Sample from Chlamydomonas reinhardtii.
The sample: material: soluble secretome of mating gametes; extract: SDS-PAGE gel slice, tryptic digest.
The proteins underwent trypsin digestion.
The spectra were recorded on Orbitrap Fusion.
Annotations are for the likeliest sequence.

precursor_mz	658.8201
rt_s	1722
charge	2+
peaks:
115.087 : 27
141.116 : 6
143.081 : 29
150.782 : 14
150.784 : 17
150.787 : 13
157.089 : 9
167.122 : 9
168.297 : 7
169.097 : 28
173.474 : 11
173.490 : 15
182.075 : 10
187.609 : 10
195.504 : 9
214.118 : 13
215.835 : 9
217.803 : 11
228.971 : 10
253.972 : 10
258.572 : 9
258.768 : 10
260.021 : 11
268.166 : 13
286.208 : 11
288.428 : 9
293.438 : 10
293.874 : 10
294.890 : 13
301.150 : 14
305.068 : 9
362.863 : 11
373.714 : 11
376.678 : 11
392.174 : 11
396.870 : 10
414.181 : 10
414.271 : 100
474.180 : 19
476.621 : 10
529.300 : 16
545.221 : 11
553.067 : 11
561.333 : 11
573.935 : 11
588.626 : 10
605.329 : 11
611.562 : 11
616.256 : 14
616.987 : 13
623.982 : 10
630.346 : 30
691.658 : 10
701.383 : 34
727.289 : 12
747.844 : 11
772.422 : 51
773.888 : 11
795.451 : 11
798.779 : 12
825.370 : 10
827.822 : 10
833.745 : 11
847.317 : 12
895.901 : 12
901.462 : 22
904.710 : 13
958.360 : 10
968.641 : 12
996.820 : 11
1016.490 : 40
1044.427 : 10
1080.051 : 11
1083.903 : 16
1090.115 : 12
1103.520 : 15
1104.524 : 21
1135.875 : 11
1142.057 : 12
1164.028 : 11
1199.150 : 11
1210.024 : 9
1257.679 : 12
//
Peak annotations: 414.271 y4, 772.422 y8, 1016.490 y10, 701.383 y7, 630.346 y6, 143.081 b2, 115.087 a2, 901.462 y9, 529.300 y5, 1103.520 y11, 301.150 b4, 616.256 b7, 214.118 b3, 268.166 internal PAV, 545.221 b6
Top candidate: AAASDEAATDPAVK
Est. probability: 99%
Lower-ranked matches: none
Modified residues: none
Formula: C54H89N15O23
Theoretical neutral mass: 1315.6256 Da
Explained intensity: 35%
Protein's organism: Chlamydomonas reinhardtii
Observed mass: 1315.626 Da
Order taken from the database: P11-K14